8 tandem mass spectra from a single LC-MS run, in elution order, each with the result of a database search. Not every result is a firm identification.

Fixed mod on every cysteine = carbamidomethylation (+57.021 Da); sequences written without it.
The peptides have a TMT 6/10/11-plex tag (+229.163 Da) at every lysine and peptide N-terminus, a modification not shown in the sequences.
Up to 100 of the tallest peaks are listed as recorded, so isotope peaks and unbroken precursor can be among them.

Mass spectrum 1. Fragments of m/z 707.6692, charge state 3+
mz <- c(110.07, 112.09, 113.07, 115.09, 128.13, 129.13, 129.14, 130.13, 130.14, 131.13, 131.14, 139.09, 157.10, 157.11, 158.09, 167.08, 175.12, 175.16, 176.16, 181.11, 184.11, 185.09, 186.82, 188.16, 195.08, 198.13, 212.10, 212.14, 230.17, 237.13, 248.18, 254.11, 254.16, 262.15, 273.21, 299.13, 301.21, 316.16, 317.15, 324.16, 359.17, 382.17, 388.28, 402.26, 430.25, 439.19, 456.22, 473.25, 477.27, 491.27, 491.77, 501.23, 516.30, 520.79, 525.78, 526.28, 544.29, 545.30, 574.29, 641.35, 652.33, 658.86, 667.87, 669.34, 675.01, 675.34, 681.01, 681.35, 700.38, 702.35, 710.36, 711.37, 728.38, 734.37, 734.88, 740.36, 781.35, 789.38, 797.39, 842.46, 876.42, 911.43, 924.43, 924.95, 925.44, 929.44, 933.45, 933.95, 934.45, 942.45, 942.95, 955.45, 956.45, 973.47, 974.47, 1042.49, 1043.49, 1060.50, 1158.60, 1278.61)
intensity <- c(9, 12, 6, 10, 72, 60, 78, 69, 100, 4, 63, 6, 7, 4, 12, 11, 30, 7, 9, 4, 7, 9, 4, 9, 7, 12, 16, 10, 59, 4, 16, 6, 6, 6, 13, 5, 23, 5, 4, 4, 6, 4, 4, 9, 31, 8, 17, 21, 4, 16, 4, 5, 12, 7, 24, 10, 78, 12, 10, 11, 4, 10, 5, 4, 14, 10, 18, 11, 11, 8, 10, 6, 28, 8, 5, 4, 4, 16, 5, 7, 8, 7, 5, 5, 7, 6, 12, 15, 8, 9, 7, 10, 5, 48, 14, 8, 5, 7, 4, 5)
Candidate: AENPSPRS(+79.97)PSSQTPNSR (secure)
Modified residues: phosphorylation on S8; Intensity explained: 78%; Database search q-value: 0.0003; Observed mass: 2119.986 Da
Peaks accounted for: 112.09 immonium R-17 | 128.13 reporter | 129.13 reporter | 129.14 reporter | 130.13 reporter | 130.14 reporter | 131.13 reporter | 131.14 reporter | 157.10 int PS-28 | 157.11 y1-18 | 158.09 y1-17 | 167.08 int PS-18 | 175.12 y1 | 184.11 int NP-28 | 185.09 int PS | 212.10 int NP | 230.17 whole tag | 254.16 int PR | 262.15 y2 | 273.21 a1 | 299.13 int NPS | 301.21 b1 | 317.15 int SQT | 359.17 y3-17 | 402.26 a2 | 430.25 b2 | 456.22 y4-17 | 473.25 y4 | 491.27 b7^2 | 491.77 b7^2+i | 501.23 int PSSQT | 516.30 a3 | 525.78 b8-98^2 | 526.28 b8-98^2+i | 544.29 b3 | 545.30 b3+i | 574.29 y5 | 641.35 b4 | 675.01 precursor-98^3 | 675.34 precursor-98^3+i | 700.38 a5 | 702.35 y6 | 710.36 b5-18 | 711.37 b5-18+i | 728.38 b5 | 740.36 y14-98^2 | 789.38 y7 | 797.39 y15-98^2 | 876.42 y8 | 955.45 y9-18 | 973.47 y9 | 974.47 y9+i | 1042.49 y10-98 | 1043.49 y10-98+i

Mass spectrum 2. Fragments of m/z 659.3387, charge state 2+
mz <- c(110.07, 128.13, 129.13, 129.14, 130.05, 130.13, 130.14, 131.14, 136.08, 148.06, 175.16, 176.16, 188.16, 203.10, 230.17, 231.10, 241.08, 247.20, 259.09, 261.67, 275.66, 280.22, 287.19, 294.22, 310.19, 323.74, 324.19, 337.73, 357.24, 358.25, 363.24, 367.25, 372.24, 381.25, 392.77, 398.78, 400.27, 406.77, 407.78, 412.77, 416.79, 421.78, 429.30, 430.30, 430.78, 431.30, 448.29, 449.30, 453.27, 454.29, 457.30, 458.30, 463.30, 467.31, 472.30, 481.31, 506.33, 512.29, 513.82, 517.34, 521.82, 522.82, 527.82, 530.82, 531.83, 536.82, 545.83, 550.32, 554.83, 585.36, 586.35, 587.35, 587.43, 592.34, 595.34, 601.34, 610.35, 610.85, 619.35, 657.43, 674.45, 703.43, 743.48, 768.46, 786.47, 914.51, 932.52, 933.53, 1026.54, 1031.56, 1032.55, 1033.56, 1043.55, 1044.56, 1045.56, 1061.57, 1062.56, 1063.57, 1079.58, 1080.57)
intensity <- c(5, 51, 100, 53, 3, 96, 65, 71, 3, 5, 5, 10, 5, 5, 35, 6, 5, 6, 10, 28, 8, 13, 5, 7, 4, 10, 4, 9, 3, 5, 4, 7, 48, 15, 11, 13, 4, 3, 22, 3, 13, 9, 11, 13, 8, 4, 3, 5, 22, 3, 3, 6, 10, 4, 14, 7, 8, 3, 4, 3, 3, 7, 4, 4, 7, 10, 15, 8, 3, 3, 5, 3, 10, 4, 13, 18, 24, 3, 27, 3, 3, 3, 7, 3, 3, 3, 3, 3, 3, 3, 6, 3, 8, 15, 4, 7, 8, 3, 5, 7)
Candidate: KSS(+79.97)VTEE (uncertain) / KSSVT(+79.97)EE (outside chance)
The doubt is over which residue is modified.
Observed mass: 1316.663 Da
Peaks accounted for, taking the likeliest candidate: 128.13 reporter | 129.13 reporter | 129.14 reporter | 130.05 y1-18 | 130.13 reporter | 130.14 reporter | 131.14 reporter | 148.06 y1 | 230.17 whole tag | 259.09 y2-18 | 421.78 b4-98^2 | 472.30 b5-98^2 | 512.29 b5-18^2 | 536.82 b6-98^2 | 587.43 b1 | 610.35 precursor-98^2 | 610.85 precursor-98^2+i | 657.43 b2-17 | 674.45 b2 | 743.48 b3-98

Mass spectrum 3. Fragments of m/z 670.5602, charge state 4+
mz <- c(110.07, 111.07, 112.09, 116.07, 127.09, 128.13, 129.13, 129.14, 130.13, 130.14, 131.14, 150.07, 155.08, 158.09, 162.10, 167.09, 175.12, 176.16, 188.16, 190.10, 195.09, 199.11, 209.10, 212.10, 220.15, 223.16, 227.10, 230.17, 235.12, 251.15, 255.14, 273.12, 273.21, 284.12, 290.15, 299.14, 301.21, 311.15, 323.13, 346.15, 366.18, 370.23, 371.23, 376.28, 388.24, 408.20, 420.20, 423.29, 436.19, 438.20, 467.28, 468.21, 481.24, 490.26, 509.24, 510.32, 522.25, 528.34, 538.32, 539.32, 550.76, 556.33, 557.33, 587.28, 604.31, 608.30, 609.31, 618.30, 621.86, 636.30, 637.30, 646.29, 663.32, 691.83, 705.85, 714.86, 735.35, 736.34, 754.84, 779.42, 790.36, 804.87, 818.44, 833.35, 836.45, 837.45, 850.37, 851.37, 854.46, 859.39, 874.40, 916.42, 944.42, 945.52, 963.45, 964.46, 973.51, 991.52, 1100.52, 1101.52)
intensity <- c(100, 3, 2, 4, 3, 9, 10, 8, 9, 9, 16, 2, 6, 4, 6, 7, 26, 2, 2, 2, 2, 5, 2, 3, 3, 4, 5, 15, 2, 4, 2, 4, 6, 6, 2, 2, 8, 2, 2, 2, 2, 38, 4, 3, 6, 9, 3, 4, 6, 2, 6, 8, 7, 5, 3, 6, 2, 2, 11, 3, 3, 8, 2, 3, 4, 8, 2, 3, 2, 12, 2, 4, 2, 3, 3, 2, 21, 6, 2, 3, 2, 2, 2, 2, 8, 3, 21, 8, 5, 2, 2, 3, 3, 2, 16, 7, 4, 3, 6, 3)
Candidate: AS(+79.97)PAPGSGHPEGPGAHLDMNSLDR (secure)
Modified residues: phosphorylation on S2; Intensity explained: 83%; Observed mass: 2678.212 Da
Peaks accounted for: 110.07 immonium H | 111.07 immonium H+i | 112.09 immonium R-17 | 127.09 int PG-28 | 128.13 reporter | 129.13 reporter | 129.14 reporter | 130.13 reporter | 130.14 reporter | 131.14 reporter | 155.08 int PG | 158.09 y1-17 | 167.09 int GH-28 | 175.12 y1 | 195.09 int GH | 199.11 int PE-28 | 209.10 int AH | 212.10 int GPG | 223.16 int HL-28 | 227.10 int PE | 230.17 whole tag | 235.12 int HP | 251.15 int HL | 273.12 y2-17 | 273.21 a1 | 284.12 int PEG | 290.15 y2 | 299.14 int PGSG | 301.21 b1 | 366.18 int HLD | 370.23 b2-98 | 371.23 b2-98+i | 436.19 int PGSGH | 438.20 int PEGPG | 467.28 b3-98 | 468.21 b2 | 490.26 y4 | 509.24 int PEGPGA | 538.32 b4-98 | 539.32 b4-98+i | 550.76 y9^2 | 587.28 y5-17 | 604.31 y5 | 608.30 a4 | 609.31 a4+i | 636.30 b4 | 637.30 b4+i | 663.32 y12^2 | 691.83 y13^2 | 705.85 b14-98^2 | 735.35 y6 | 736.34 y6+i | 754.84 b14^2 | 779.42 b7-98 | 790.36 b6 | 804.87 y15^2 | 833.35 y7-17 | 836.45 b8-98 | 837.45 b8-98+i | 850.37 y7 | 851.37 y7+i | 859.39 b7-18 | 916.42 b8-18 | 963.45 y8 | 964.46 y8+i | 973.51 b9-98 | 1100.52 y9 | 1101.52 y9+i

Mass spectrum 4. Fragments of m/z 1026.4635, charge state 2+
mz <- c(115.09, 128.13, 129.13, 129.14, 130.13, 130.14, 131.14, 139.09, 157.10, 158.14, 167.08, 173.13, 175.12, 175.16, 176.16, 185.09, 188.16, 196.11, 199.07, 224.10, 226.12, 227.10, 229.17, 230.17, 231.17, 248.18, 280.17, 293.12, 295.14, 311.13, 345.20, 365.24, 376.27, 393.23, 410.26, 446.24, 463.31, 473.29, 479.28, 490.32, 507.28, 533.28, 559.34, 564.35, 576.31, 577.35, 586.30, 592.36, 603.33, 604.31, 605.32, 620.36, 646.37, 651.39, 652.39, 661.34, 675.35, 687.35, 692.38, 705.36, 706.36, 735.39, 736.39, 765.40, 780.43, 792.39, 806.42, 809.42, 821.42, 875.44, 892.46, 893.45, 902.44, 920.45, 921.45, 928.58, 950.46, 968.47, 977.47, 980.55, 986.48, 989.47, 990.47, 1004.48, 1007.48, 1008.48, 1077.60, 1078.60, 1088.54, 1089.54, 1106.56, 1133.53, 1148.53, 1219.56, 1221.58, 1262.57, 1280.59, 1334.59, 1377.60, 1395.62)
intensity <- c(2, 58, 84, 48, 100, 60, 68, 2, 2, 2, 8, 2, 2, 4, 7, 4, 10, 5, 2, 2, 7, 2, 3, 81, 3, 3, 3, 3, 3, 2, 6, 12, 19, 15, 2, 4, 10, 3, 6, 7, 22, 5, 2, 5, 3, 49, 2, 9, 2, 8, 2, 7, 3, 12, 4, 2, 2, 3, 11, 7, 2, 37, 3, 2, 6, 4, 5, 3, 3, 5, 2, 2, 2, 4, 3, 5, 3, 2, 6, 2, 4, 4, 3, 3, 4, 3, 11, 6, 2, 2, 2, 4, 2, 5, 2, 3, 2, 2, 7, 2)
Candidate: YNLDAS(+79.97)EEEDSNK (secure)
Modified residues: phosphorylation on S6; Intensity explained: 75%; Observed mass: 2050.912 Da
Peaks accounted for: 128.13 reporter | 129.13 reporter | 129.14 reporter | 130.13 reporter | 130.14 reporter | 131.14 reporter | 230.17 whole tag | 231.17 whole tag+i | 365.24 a1 | 376.27 y1 | 393.23 b1 | 473.29 y2-17 | 479.28 a2 | 490.32 y2 | 507.28 b2 | 559.34 y3-18 | 577.35 y3 | 592.36 a3 | 603.33 b3-17 | 620.36 b3 | 675.35 y4-17 | 692.38 y4 | 735.39 b4 | 736.39 b4+i | 806.42 b5 | 821.42 y5 | 875.44 b6-98 | 950.46 y6 | 977.47 precursor-98^2 | 1004.48 b7-98 | 1133.53 b8-98 | 1148.53 y8-98 | 1219.56 y9-98 | 1262.57 b9-98 | 1334.59 y10-98 | 1377.60 b10-98

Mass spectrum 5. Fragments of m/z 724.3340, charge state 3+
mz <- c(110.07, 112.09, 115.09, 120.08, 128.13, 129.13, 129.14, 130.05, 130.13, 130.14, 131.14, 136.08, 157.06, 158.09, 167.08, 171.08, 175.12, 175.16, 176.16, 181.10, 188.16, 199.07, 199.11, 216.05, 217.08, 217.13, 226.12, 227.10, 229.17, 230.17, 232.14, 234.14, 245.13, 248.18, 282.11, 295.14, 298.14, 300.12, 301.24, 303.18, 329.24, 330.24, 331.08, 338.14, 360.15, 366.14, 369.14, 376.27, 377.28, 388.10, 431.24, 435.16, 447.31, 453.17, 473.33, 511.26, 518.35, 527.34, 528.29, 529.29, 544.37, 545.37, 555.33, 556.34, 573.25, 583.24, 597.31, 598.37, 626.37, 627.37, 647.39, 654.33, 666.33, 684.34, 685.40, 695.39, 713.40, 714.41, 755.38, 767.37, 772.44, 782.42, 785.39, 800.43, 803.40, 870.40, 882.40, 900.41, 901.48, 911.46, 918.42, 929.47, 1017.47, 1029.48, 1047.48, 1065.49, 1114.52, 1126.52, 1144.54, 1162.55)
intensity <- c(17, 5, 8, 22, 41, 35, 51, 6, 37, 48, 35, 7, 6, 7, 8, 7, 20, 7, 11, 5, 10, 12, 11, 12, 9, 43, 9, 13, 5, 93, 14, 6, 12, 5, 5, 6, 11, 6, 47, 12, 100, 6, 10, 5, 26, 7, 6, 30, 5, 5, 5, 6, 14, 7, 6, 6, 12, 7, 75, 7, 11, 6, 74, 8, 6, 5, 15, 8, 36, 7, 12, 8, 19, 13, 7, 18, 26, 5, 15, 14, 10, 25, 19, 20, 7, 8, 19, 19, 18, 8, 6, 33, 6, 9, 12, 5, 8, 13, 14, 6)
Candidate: VPEASSEPFDTSS(+79.97)PQAGR (probable)
Modified residues: phosphorylation on S13; Intensity explained: 74%; Observed mass: 2169.980 Da
Peaks accounted for: 112.09 immonium R-17 | 120.08 immonium F | 128.13 reporter | 129.13 reporter | 129.14 reporter | 130.13 reporter | 130.14 reporter | 131.14 reporter | 158.09 y1-17 | 175.12 y1 | 199.07 int SE-18 | 199.11 int PE-28 | 217.08 int SE | 217.13 int PF-28 | 226.12 int PQ | 227.10 int PE | 230.17 whole tag | 232.14 y2 | 245.13 int PF | 298.14 int PEA | 301.24 a1 | 303.18 y3 | 329.24 b1 | 330.24 b1+i | 360.15 int PFD | 431.24 y4 | 511.26 y5-17 | 527.34 a3 | 528.29 y5 | 529.29 y5+i | 555.33 b3 | 556.34 b3+i | 597.31 y6-98 | 598.37 a4 | 626.37 b4 | 627.37 b4+i | 684.34 y7-98 | 685.40 a5 | 695.39 b5-18 | 713.40 b5 | 714.41 b5+i | 772.44 a6 | 782.42 b6-18 | 785.39 y8-98 | 800.43 b6 | 900.41 y9-98 | 901.48 a7 | 911.46 b7-18 | 929.47 b7 | 1047.48 y10-98 | 1144.54 y11-98

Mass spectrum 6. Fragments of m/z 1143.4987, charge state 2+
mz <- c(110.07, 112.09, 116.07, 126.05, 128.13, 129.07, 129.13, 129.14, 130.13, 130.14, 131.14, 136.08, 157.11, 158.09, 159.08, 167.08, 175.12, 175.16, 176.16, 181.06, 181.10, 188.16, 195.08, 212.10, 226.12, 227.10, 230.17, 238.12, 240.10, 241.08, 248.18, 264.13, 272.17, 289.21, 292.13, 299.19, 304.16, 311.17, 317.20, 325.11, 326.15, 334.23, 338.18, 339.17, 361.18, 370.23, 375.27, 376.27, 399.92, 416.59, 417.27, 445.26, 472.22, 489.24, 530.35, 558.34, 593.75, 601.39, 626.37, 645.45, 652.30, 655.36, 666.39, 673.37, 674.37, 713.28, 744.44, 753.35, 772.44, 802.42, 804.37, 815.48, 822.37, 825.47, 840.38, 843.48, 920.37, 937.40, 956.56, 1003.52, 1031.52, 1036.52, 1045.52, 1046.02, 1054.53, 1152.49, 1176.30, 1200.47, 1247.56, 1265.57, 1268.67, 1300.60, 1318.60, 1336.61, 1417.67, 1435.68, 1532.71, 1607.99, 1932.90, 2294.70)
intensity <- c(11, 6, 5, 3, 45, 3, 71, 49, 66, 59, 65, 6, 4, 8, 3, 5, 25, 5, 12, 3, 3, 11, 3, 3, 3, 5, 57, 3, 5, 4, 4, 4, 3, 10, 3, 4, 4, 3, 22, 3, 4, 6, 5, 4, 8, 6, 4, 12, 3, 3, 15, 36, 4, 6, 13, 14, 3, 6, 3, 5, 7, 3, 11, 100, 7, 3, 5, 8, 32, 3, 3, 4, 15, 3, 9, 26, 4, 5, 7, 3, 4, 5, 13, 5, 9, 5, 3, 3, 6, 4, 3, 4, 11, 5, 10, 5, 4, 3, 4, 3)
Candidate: SQIDVALS(+79.97)QDS(+79.97)TYQGER (secure)
Modified residues: phosphorylation on S8 and phosphorylation on S11; Intensity explained: 72%; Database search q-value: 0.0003; Observed mass: 2284.983 Da
Peaks accounted for: 112.09 immonium R-17 | 128.13 reporter | 129.13 reporter | 129.14 reporter | 130.13 reporter | 130.14 reporter | 131.14 reporter | 136.08 immonium Y | 157.11 y1-18 | 158.09 y1-17 | 175.12 y1 | 230.17 whole tag | 264.13 int YQ-28 | 289.21 a1 | 292.13 int YQ | 304.16 y2 | 317.20 b1 | 361.18 y3 | 417.27 a2 | 445.26 b2 | 472.22 y4-17 | 489.24 y4 | 530.35 a3 | 558.34 b3 | 652.30 y5 | 655.36 b4-18 | 673.37 b4 | 674.37 b4+i | 744.44 a5 | 753.35 y6 | 772.44 b5 | 815.48 a6 | 822.37 y7-98 | 825.47 b6-18 | 843.48 b6 | 937.40 y8-98 | 956.56 b7 | 1268.67 b10-98

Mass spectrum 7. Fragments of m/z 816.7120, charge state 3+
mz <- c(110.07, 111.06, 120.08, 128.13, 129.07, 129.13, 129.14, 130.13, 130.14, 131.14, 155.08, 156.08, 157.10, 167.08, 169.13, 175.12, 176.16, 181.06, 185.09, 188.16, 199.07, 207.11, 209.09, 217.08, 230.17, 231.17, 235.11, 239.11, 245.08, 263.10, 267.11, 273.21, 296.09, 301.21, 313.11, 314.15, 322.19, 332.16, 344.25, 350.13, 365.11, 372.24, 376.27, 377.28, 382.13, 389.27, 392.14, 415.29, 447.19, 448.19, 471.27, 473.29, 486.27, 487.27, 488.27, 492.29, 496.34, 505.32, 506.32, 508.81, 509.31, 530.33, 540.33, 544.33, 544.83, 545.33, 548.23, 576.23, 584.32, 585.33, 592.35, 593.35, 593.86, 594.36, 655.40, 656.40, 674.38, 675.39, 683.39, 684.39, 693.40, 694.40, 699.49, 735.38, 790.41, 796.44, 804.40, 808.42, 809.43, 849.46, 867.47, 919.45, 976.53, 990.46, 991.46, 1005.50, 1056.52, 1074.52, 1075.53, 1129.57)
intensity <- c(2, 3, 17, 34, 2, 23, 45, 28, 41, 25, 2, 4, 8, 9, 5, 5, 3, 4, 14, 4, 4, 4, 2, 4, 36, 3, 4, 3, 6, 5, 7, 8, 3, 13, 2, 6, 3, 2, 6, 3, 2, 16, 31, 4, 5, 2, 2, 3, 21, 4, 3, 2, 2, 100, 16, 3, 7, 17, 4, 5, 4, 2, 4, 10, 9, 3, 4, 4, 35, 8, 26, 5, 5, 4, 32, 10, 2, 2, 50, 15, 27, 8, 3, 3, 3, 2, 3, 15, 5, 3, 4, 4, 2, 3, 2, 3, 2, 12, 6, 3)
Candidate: AADPVPSFDESS(+79.97)QDTSEK (uncertain) / AADPVPSFDES(+79.97)SQDTSEK (uncertain)
The doubt is over which residue is modified.
Observed mass: 2447.114 Da
Peaks accounted for, taking the likeliest candidate: 120.08 immonium F | 128.13 reporter | 129.13 reporter | 129.14 reporter | 130.13 reporter | 130.14 reporter | 131.14 reporter | 157.10 int PS-28 | 167.08 int PS-18 | 185.09 int PS | 199.07 int ES-18 | 207.11 int SF-28 | 217.08 int ES | 230.17 whole tag | 231.17 whole tag+i | 235.11 int SF | 245.08 int DE | 263.10 int FD | 273.21 a1 | 301.21 b1 | 314.15 int PSF-18 | 332.16 int PSF | 344.25 a2 | 350.13 int SFD | 372.24 b2 | 376.27 y1 | 377.28 y1+i | 392.14 int FDE | 447.19 int PSFD | 448.19 int PSFD+i | 487.27 b3 | 488.27 b3+i | 505.32 y2 | 506.32 y2+i | 576.23 int PSFDE | 584.32 b4 | 585.33 b4+i | 592.35 y3 | 593.35 y3+i | 655.40 a5 | 656.40 a5+i | 675.39 y4-18 | 683.39 b5 | 684.39 b5+i | 693.40 y4 | 694.40 y4+i | 790.41 y5-18 | 808.42 y5 | 809.43 y5+i | 849.46 b7-18 | 867.47 b7 | 919.45 y6-17 | 1005.50 y7-98 | 1129.57 b9

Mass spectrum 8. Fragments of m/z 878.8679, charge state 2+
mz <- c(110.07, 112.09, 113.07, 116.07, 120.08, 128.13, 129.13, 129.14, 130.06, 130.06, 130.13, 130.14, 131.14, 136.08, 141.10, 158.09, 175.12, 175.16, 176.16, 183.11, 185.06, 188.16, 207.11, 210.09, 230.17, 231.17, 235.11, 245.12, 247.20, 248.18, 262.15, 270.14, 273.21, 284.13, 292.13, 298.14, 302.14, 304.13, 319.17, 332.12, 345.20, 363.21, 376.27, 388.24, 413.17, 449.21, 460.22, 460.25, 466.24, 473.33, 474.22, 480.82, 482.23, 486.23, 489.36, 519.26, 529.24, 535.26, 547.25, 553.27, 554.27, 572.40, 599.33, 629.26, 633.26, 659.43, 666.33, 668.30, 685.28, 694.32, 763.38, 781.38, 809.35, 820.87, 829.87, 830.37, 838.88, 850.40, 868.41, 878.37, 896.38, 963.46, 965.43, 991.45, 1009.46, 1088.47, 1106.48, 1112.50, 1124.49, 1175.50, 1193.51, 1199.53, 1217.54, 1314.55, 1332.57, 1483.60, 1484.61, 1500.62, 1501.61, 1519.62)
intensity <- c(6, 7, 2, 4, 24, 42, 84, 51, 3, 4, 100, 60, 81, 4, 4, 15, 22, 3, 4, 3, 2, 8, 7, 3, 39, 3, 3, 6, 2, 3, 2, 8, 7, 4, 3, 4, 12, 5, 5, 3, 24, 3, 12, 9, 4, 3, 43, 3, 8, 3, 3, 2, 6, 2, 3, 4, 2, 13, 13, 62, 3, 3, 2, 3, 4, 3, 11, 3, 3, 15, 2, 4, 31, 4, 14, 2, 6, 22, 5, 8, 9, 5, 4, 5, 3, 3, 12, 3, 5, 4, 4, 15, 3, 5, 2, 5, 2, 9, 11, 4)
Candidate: DDSFDSLDS(+79.97)FGSR (favoured) / DDSFDS(+79.97)LDSFGSR (outside chance)
The doubt is over which residue is modified.
Observed mass: 1755.721 Da
Peaks accounted for, taking the likeliest candidate: 112.09 immonium R-17 | 120.08 immonium F | 128.13 reporter | 129.13 reporter | 129.14 reporter | 130.13 reporter | 130.14 reporter | 131.14 reporter | 158.09 y1-17 | 175.12 y1 | 207.11 int SF-28 | 230.17 whole tag | 231.17 whole tag+i | 235.11 int SF | 245.12 y2-17 | 262.15 y2 | 292.13 int FGS | 302.14 y3-17 | 319.17 y3 | 345.20 b1 | 449.21 y4-17 | 460.22 b2 | 466.24 y4 | 519.26 a3 | 529.24 b3-18 | 535.26 y5-98 | 547.25 b3 | 666.33 a4 | 694.32 b4 | 763.38 y7-98 | 809.35 b5 | 829.87 precursor-98^2 | 830.37 precursor-98^2+i | 850.40 y8-98 | 896.38 b6 | 965.43 y9-98 | 991.45 b7-18 | 1009.46 b7 | 1106.48 b8-18 | 1112.50 y10-98 | 1124.49 b8 | 1193.51 b9-98 | 1199.53 y11-98 | 1314.55 y12-98

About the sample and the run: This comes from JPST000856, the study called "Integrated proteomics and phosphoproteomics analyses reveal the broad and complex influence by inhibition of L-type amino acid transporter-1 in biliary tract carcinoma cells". Species: Homo sapiens. Sample conditions: strain: KKU-100; material: biliary tract cancer cells; extract: IMAC phosphopeptide enrichment. Digestion was done with trypsin. Which instrument? Q Exactive.